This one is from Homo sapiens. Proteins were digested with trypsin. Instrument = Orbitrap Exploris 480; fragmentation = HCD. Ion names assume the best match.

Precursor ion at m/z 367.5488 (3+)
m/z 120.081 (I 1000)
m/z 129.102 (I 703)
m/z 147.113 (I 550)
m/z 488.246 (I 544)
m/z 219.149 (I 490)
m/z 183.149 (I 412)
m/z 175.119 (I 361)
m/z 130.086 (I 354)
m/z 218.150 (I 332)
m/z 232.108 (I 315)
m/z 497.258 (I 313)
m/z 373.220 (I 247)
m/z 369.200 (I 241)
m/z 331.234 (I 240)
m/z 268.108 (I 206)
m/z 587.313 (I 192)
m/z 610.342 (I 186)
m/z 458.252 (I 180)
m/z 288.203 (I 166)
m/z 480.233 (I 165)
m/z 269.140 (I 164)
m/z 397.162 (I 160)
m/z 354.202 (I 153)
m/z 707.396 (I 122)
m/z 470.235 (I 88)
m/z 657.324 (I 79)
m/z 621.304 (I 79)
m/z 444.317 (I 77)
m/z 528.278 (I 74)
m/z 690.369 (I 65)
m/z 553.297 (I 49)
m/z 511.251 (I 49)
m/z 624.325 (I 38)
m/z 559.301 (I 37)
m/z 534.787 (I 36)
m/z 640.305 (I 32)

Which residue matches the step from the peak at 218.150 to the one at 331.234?
Gap: 113.084 | Match: leucine or isoleucine (L/I) | Residue mass: 113.084

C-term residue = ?
Lysine (K).

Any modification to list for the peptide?
No, there is none to report.

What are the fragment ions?
y1 = 147.113; y2 = 218.150; y3 = 331.234; y4 = 444.317; b5 = 528.278; b6 = 657.324; y1-18 = 129.102; y1-17 = 130.086; b5-17 = 511.251

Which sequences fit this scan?
KVGENEIIAK
Confidence in the match: very high

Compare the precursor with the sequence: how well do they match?
The m/z should be 367.5485 in theory, so the error is +0.8 ppm.

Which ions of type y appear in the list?
y1, y2, y3 and y4.

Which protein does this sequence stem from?
U6 snRNA (guanine-N(2))-methyltransferase THUMPD2 (THUMPD2, Q9BTF0), residues 136 to 145.